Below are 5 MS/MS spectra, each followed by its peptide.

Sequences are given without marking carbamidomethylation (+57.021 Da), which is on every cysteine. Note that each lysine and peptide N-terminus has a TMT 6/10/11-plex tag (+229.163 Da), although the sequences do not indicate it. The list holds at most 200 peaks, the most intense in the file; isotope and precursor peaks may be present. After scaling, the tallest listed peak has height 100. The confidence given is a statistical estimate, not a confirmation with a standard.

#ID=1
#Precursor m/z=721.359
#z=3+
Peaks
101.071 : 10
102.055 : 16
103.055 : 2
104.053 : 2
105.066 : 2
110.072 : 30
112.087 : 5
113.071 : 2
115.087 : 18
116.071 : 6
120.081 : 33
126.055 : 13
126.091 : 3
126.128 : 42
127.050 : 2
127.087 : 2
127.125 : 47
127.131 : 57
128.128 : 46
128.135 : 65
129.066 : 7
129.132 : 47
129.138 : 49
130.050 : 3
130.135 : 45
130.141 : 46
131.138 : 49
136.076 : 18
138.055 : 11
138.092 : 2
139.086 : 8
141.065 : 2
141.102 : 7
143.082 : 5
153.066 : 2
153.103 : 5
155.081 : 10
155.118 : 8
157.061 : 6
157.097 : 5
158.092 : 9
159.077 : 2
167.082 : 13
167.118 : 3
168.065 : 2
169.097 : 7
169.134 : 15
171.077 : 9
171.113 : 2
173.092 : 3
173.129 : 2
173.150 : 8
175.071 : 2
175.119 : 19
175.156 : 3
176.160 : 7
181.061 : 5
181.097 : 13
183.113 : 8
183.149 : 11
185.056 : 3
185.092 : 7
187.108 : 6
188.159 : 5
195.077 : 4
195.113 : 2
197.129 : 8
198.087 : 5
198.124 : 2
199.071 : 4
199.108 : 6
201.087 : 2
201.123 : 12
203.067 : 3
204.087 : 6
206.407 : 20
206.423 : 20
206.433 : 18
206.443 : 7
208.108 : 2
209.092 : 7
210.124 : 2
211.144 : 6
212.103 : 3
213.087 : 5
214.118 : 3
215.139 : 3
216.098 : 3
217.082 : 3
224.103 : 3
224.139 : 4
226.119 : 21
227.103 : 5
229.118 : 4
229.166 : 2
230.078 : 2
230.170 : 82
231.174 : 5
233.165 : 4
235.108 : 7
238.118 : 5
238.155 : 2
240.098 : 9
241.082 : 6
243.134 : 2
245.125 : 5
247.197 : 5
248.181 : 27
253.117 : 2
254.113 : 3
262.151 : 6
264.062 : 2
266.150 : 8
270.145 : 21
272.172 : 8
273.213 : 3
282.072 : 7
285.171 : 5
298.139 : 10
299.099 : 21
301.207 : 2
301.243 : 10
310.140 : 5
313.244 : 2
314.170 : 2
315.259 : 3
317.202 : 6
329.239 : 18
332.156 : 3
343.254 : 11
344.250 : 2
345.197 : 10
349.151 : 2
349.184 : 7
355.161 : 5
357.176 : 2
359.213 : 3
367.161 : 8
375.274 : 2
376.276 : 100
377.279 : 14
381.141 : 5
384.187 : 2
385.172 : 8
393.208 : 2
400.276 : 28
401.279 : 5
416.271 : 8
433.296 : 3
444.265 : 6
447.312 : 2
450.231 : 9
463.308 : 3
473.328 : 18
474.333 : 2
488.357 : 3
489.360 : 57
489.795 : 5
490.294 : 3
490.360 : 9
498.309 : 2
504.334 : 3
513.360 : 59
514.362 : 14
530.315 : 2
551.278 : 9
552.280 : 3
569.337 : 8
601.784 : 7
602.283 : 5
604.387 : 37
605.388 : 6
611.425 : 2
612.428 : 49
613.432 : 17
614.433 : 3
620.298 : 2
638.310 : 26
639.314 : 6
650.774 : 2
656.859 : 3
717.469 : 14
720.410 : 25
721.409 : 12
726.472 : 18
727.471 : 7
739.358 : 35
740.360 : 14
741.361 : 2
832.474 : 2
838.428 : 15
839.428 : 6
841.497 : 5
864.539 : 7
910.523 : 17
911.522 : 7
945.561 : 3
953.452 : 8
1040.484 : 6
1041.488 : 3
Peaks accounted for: y1 +R = 175.119 | y2 +S = 262.151 | y3 +S = 349.184 | y4 +T = 450.231 | y5 +T = 551.278 | y6 +S = 638.310 | y7 +T = 739.358 | y8 +V = 838.428 | y9 +D = 953.452 | y10 +S = 1040.484 | b1 +V = 329.239 | b2 +A = 400.276 | b3 +L = 513.360 | b4 +V = 612.428 | b5 +N = 726.472 | b6 +D = 841.497 | y1-NH3 = 158.092 | y2-NH3 = 245.125 | y3-NH3 = 332.156 | y6-H2O = 620.298 | b7-H3PO4 = 910.523 | a1 = 301.243 | imm(R-NH3) = 112.087 | intact tag = 230.170 | reporter = 126.128 | reporter = 127.125 | reporter = 127.131 | reporter = 128.128 | reporter = 128.135 | reporter = 129.132 | reporter = 129.138 | reporter = 130.135 | reporter = 130.141 | reporter = 131.138 | intact tag 13C = 231.174 | b2 13C = 401.279 | b3 13C = 514.362 | y5 13C = 552.280 | b4 13C = 613.432 | b4 13C2 = 614.433 | y6 13C = 639.314 | b5 13C = 727.471 | y7 13C = 740.360 | y7 13C2 = 741.361 | y8 13C = 839.428 | b7-H3PO4 13C = 911.522 | y10 13C = 1041.488
Best candidate: VALVNDS[Phospho]LSDVTSTTSSR via the M+1 peak
Reliability: probable, 90%
Other candidates: VALVNDSLS[Phospho]DVTSTTSSR via the M+1 peak (outside chance, 5%)
Too few site-determining ions to place the modification firmly.
PTMs: phosphorylation on S7 | Calculated mass: 2160.0514 Da

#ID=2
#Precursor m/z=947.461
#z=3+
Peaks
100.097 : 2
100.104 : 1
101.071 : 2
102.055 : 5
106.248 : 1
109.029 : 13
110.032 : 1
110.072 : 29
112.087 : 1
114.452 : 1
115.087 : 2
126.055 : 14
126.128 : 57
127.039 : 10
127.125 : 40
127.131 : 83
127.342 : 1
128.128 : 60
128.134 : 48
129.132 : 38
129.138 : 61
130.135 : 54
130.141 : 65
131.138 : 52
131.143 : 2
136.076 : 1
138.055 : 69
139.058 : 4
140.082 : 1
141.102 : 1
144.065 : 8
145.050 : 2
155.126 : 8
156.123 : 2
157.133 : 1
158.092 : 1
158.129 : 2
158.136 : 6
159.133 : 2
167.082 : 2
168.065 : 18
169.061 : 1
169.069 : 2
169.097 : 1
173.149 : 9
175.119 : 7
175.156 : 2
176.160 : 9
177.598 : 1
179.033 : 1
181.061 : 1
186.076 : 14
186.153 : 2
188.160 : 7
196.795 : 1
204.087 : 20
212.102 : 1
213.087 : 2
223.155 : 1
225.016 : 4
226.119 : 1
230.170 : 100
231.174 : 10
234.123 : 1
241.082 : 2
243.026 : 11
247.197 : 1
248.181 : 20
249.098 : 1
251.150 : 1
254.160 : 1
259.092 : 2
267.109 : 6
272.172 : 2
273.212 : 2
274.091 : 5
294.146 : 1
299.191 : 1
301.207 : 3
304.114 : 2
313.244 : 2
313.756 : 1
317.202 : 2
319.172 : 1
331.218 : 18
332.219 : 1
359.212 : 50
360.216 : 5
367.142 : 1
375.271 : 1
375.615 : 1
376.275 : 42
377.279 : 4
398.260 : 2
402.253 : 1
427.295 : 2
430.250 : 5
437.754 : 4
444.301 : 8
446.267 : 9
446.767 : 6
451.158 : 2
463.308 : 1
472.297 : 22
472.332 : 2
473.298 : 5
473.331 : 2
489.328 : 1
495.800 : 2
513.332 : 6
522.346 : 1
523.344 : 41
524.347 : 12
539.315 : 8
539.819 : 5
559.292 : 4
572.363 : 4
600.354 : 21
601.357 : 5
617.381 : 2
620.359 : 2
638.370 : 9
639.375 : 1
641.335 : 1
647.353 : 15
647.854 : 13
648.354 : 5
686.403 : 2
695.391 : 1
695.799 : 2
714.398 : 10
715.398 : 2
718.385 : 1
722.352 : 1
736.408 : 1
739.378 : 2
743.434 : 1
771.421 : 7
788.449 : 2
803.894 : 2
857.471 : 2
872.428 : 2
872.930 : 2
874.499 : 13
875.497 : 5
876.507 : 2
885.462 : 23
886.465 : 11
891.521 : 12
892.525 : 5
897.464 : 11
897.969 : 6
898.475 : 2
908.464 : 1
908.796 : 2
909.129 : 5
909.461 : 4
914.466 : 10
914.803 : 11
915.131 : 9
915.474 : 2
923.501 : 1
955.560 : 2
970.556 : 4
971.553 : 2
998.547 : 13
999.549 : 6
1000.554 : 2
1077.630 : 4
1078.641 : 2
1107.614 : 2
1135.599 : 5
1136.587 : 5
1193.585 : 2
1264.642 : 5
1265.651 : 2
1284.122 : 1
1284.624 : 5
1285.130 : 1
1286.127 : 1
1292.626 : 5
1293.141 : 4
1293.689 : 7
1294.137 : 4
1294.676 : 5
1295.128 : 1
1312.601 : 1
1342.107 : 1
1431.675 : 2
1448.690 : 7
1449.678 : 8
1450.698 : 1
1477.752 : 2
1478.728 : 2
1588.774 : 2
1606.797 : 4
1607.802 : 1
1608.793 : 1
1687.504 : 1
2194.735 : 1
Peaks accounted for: y1 +K = 376.275 | y2 +F = 523.344 | y3 +D = 638.370 | y5 +PR = 891.521 | y5 2+ = 446.267 | y6 2+ +V = 495.800 | y7 +S = 1077.630 | y7 2+ = 539.315 | y9 +SE = 1293.689 | y9 2+ = 647.353 | b1 +E = 359.212 | b2 +I = 472.297 | b3 +Q = 600.354 | b4 +N = 714.398 | b5 +G = 771.421 | b6 +N = 885.462 | b7 +L = 998.547 | b8 +H = 1135.599 | b9 +E = 1264.642 | y3-H2O = 620.359 | y5-NH3 = 874.499 | y5-NH3 2+ = 437.754 | y11-H3PO4 = 1477.752 | y11-H3PO4 2+ = 739.378 | y12-H3PO4 = 1606.797 | y12-H3PO4 2+ = 803.894 | y13-H3PO4 2+ = 872.428 | b11-H3PO4 = 1448.690 | a1 = 331.218 | a2 = 444.301 | a3 = 572.363 | a4 = 686.403 | a5 = 743.434 | a6 = 857.471 | a7 = 970.556 | a8 = 1107.614 | p-H3PO4 3+ = 914.466 | internal LH-CO = 223.155 | internal HE-H2O = 249.098 | internal LH = 251.150 | internal PR = 254.160 | internal HE = 267.109 | internal SES = 304.114 | imm(Q) = 101.071 | imm(E) = 102.055 | imm(H) = 110.072 | imm(R-NH3) = 112.087 | intact tag = 230.170 | reporter = 126.128 | reporter = 127.125 | reporter = 127.131 | reporter = 128.128 | reporter = 128.134 | reporter = 129.132 | reporter = 129.138 | reporter = 130.135 | reporter = 130.141 | reporter = 131.138 | reporter = 131.143 | intact tag 13C = 231.174 | a1 13C = 332.219 | b1 13C = 360.216 | y1 13C = 377.279 | y5 2+ 13C = 446.767 | b2 13C = 473.298 | y2 13C = 524.347 | y7 2+ 13C = 539.819 | b3 13C = 601.357 | y3 13C = 639.375 | y9 2+ 13C = 647.854 | y9 2+ 13C2 = 648.354 | b4 13C = 715.398 | y13-H3PO4 2+ 13C = 872.930 | y5-NH3 13C = 875.497 | y5-NH3 13C2 = 876.507 | b6 13C = 886.465 | y5 13C = 892.525 | p-H3PO4 3+ 13C = 914.803 | p-H3PO4 3+ 13C2 = 915.131 | p-H3PO4 3+ 13C3 = 915.474 | a7 13C = 971.553 | b7 13C = 999.549 | b7 13C2 = 1000.554 | y7 13C = 1078.641 | b8 13C = 1136.587 | b9 13C = 1265.651 | y9 13C = 1294.676 | b11-H3PO4 13C = 1449.678 | b11-H3PO4 13C2 = 1450.698 | y12-H3PO4 13C = 1607.802 | y12-H3PO4 13C2 = 1608.793
Best candidate: EIQNGNLHES[Phospho]DSESVPRDFK via the M+1 peak
Reliability: secure, 98%
Other candidates: none found
PTMs: phosphorylation on S10 | Calculated mass: 2838.3591 Da

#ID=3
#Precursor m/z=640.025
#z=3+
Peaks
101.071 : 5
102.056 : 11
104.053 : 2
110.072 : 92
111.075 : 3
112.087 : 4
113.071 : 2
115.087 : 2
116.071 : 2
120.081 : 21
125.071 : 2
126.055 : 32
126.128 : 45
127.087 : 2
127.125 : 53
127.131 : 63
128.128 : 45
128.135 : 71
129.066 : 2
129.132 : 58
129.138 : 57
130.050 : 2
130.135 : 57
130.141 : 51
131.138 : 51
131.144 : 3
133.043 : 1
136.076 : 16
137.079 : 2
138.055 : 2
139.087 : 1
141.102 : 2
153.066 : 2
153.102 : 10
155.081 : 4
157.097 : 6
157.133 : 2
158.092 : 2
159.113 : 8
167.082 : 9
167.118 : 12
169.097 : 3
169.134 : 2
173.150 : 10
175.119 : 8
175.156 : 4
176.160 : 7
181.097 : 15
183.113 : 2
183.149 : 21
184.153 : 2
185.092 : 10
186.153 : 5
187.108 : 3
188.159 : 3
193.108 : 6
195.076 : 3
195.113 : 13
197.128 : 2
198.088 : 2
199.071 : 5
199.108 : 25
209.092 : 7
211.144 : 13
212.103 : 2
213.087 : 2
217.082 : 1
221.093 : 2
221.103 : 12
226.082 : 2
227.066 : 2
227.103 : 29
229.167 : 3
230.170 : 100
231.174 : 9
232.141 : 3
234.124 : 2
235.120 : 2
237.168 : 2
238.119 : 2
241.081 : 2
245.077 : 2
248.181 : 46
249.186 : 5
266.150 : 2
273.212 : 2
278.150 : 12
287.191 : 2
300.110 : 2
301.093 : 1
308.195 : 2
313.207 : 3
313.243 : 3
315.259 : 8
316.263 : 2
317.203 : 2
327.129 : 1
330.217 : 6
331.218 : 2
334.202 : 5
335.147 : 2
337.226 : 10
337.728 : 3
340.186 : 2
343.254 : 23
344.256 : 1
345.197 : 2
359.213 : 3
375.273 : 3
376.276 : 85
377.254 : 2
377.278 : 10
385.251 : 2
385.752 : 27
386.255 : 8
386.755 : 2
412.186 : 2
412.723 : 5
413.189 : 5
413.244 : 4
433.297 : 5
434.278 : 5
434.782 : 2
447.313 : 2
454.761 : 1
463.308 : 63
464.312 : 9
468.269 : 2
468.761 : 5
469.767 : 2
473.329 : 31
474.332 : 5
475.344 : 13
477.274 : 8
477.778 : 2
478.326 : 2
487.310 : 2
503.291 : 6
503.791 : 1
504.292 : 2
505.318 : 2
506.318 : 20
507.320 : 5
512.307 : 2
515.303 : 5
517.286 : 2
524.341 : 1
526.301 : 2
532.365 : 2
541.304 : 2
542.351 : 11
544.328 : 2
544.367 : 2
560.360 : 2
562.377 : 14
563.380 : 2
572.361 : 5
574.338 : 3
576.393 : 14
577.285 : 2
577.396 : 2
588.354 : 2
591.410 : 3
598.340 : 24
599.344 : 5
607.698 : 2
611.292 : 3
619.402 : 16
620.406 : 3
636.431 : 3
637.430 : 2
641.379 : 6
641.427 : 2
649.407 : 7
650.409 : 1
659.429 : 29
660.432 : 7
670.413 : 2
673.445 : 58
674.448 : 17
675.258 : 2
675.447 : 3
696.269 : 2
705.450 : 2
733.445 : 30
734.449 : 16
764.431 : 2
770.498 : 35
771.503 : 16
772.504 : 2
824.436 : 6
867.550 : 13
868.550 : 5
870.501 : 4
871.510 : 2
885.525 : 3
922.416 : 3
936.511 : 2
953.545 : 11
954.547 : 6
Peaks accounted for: y1 +K = 376.276 | y2 +S = 463.308 | y3 +L = 576.393 | y4 +P = 673.445 | y4 2+ = 337.226 | y5 +P = 770.498 | y5 2+ = 385.752 | y6 +P = 867.550 | y6 2+ = 434.278 | b1 +L = 343.254 | b2 +Y = 506.318 | b3 +I = 619.402 | b4 +N = 733.445 | b5 +H = 870.501 | y8-H3PO4 2+ = 544.328 | b6-H3PO4 = 953.545 | b6-H3PO4 2+ = 477.274 | a1 = 315.259 | a2 = 478.326 | a3 = 591.410 | a4 = 705.450 | internal PP-CO = 167.118 | internal PL-CO = 183.149 | internal PP = 195.113 | internal PL = 211.144 | internal PPL = 308.195 | imm(H) = 110.072 | imm(Y) = 136.076 | intact tag = 230.170 | reporter = 126.128 | reporter = 127.125 | reporter = 127.131 | reporter = 128.128 | reporter = 128.135 | reporter = 129.132 | reporter = 129.138 | reporter = 130.135 | reporter = 130.141 | reporter = 131.138 | reporter = 131.144 | imm(H) 13C = 111.075 | imm(Y) 13C = 137.079 | internal PL-CO 13C = 184.153 | intact tag 13C = 231.174 | a1 13C = 316.263 | y4 2+ 13C = 337.728 | b1 13C = 344.256 | y1 13C = 377.278 | y5 2+ 13C = 386.255 | y5 2+ 13C2 = 386.755 | y6 2+ 13C = 434.782 | y2 13C = 464.312 | b6-H3PO4 2+ 13C = 477.778 | b2 13C = 507.320 | y3 13C = 577.396 | b3 13C = 620.406 | y4 13C = 674.448 | y4 13C2 = 675.447 | b4 13C = 734.449 | y5 13C = 771.503 | y5 13C2 = 772.504 | y6 13C = 868.550 | b5 13C = 871.510 | b6-H3PO4 13C = 954.547
Best candidate: LYINHT[Phospho]PPPLSK
Reliability: secure, 99%
Other candidates: none found
PTMs: phosphorylation on T6 | Calculated mass: 1917.0531 Da

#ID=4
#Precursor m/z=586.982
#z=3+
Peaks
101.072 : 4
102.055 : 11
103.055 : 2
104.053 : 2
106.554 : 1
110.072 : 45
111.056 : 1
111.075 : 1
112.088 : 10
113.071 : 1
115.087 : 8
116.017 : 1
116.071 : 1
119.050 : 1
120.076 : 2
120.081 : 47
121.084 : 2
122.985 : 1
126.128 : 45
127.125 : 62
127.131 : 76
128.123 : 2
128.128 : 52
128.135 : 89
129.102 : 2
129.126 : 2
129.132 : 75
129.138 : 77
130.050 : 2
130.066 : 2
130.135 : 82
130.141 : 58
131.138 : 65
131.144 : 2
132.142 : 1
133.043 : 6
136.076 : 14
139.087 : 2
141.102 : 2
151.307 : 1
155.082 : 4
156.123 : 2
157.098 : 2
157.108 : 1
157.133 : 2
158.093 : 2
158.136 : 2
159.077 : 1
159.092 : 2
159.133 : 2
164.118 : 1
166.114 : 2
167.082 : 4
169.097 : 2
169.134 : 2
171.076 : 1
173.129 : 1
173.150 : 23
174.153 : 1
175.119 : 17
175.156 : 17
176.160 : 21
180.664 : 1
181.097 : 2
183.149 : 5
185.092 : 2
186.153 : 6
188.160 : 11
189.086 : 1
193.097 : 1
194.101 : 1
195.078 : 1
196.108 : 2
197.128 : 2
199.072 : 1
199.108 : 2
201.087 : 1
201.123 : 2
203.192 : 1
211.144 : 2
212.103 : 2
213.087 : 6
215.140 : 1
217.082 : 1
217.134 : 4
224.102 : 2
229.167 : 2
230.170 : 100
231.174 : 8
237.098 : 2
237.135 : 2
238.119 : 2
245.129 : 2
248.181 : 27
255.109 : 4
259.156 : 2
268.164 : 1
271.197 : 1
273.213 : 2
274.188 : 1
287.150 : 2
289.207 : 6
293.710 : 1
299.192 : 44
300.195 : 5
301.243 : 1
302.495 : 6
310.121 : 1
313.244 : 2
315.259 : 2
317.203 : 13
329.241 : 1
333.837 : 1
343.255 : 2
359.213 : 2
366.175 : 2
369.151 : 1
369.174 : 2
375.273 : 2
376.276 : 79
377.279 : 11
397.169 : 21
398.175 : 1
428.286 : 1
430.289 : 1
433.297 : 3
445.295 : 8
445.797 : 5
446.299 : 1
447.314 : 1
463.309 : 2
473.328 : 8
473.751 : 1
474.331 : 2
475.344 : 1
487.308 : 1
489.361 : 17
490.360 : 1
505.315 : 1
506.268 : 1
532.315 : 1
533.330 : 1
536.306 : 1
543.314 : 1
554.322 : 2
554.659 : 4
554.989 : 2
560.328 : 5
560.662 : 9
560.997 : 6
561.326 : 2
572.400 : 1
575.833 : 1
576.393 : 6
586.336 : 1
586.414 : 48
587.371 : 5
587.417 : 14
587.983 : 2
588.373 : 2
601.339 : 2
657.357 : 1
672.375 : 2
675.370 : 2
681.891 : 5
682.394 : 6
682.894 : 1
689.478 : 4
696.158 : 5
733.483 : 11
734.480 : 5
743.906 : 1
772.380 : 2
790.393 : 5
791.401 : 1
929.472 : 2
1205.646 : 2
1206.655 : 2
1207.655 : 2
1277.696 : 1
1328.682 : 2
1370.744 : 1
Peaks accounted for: y1 +K = 376.276 | y2 +L = 489.361 | y3 2+ +P = 293.710 | y4 +F = 733.483 | y5 2+ +R = 445.295 | y9 2+ = 681.891 | b1 +S[Phospho] = 397.169 | b3-H3PO4 = 543.314 | b4-H3PO4 = 657.357 | b5-H3PO4 = 772.380 | a1 = 369.174 | p-H3PO4 3+ = 554.322 | imm(R-NH3) = 112.088 | imm(F) = 120.081 | intact tag = 230.170 | reporter = 126.128 | reporter = 127.125 | reporter = 127.131 | reporter = 128.123 | reporter = 128.128 | reporter = 128.135 | reporter = 129.126 | reporter = 129.132 | reporter = 129.138 | reporter = 130.135 | reporter = 130.141 | reporter = 131.138 | reporter = 131.144 | imm(F) 13C = 121.084 | reporter 13C = 132.142 | intact tag 13C = 231.174 | y1 13C = 377.279 | b1 13C = 398.175 | y5 2+ 13C = 445.797 | y5 2+ 13C2 = 446.299 | y2 13C = 490.360 | y9 2+ 13C = 682.394 | y9 2+ 13C2 = 682.894 | y4 13C = 734.480
Best candidate: S[Phospho]PFNDRFPLK
Reliability: secure, 99%
Other candidates: none found
PTMs: phosphorylation on S1 | Calculated mass: 1757.9272 Da

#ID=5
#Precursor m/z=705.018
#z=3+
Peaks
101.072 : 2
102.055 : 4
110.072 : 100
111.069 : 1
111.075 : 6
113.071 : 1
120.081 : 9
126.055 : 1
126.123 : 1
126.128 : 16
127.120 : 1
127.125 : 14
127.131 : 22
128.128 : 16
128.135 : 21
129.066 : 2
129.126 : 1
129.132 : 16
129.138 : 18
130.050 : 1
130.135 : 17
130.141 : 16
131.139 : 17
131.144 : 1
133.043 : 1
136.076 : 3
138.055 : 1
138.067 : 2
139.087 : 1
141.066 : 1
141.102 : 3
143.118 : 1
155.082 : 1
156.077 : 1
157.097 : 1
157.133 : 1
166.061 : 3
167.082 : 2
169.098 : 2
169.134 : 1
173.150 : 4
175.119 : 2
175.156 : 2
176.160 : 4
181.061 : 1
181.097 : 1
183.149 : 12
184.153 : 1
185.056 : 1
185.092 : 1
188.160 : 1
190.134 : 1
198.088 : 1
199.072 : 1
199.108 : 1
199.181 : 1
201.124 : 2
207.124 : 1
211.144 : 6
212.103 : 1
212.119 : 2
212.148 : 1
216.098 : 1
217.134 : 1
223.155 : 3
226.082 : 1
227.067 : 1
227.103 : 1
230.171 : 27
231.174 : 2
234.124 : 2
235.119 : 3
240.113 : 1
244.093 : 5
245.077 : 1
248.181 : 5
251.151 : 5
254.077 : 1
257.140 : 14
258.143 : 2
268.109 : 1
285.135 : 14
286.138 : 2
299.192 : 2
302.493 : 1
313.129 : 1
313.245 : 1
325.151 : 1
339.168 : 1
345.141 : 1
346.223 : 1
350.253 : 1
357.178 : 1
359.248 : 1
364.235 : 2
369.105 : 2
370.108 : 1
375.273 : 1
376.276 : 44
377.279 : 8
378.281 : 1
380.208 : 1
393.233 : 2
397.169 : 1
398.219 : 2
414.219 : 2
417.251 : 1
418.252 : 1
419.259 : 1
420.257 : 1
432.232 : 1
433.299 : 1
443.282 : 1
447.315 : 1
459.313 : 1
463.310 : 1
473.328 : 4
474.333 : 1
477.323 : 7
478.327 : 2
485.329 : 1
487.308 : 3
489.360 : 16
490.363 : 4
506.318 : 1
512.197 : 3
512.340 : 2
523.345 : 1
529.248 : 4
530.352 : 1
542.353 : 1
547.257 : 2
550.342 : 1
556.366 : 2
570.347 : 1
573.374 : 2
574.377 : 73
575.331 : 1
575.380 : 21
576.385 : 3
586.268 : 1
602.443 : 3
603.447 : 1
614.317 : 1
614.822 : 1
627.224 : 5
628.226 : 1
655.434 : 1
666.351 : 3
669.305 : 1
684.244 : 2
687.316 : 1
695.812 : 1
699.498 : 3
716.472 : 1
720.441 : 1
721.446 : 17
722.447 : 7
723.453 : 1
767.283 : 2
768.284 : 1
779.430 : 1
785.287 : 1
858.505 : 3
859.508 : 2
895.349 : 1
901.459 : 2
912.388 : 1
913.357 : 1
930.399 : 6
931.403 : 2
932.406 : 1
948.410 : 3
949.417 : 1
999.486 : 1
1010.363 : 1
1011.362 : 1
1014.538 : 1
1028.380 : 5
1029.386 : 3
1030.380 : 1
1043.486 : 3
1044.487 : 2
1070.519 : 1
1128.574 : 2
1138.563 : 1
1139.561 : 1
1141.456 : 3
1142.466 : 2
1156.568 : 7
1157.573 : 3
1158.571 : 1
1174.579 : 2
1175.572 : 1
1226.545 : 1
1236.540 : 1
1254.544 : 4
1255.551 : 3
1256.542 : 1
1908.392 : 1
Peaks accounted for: y1 +K = 376.276 | y2 +T = 477.323 | y3 +P = 574.377 | y4 +F = 721.446 | y5 +H = 858.505 | b1 +S[Phospho] = 397.169 | b2 +D = 512.197 | b3 +D = 627.224 | b4 +G = 684.244 | b5 +T = 785.287 | b6 +Q = 913.357 | b7 +D = 1028.380 | b8 +L = 1141.456 | b9 +L = 1254.544 | y1-NH3 = 359.248 | y2-H2O = 459.313 | y3-H2O = 556.366 | b2-H3PO4 = 414.219 | b3-H3PO4 = 529.248 | b4-H3PO4 = 586.268 | b5-H3PO4 = 687.316 | b5-H2O = 767.283 | b6-H2O = 895.349 | b7-H3PO4 = 930.399 | b7-H2O = 1010.363 | b8-H3PO4 = 1043.486 | b9-H3PO4 = 1156.568 | b9-H2O = 1236.540 | a9 = 1226.545 | internal PT-H2O = 181.097 | internal PT = 199.108 | internal QD-CO = 216.098 | internal LH-CO = 223.155 | internal QD = 244.093 | internal LH = 251.151 | internal HF-CO = 257.140 | internal HF = 285.135 | internal TQD = 345.141 | internal QDL = 357.178 | internal LLH = 364.235 | internal LHF = 398.219 | imm(Q) = 101.072 | imm(H) = 110.072 | imm(F) = 120.081 | intact tag = 230.171 | reporter = 126.123 | reporter = 126.128 | reporter = 127.120 | reporter = 127.125 | reporter = 127.131 | reporter = 128.128 | reporter = 128.135 | reporter = 129.126 | reporter = 129.132 | reporter = 129.138 | reporter = 130.135 | reporter = 130.141 | reporter = 131.139 | reporter = 131.144 | imm(H) 13C = 111.075 | intact tag 13C = 231.174 | internal HF-CO 13C = 258.143 | internal HF 13C = 286.138 | y1 13C = 377.279 | y1 13C2 = 378.281 | y2 13C = 478.327 | y3 13C = 575.380 | y3 13C2 = 576.385 | b3 13C = 628.226 | y4 13C = 722.447 | y4 13C2 = 723.453 | b5-H2O 13C = 768.284 | y5 13C = 859.508 | b7-H3PO4 13C = 931.403 | b7-H3PO4 13C2 = 932.406 | b7-H2O 13C = 1011.362 | b7 13C = 1029.386 | b7 13C2 = 1030.380 | b8-H3PO4 13C = 1044.487 | b8 13C = 1142.466 | b9-H3PO4 13C = 1157.573 | b9-H3PO4 13C2 = 1158.571 | b9 13C = 1255.551 | b9 13C2 = 1256.542
Best candidate: S[Phospho]DDGTQDLLHFPTK via the M+1 peak
Reliability: secure, 99%
Other candidates: none found
PTMs: phosphorylation on S1 | Calculated mass: 2111.0342 Da

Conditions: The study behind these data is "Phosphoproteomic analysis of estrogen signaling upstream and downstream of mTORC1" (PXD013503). Source species: Homo sapiens. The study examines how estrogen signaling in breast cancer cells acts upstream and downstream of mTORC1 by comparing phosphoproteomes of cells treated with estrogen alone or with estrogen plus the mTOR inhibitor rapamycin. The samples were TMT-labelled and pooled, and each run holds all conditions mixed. Analysis was carried out on Q Exactive.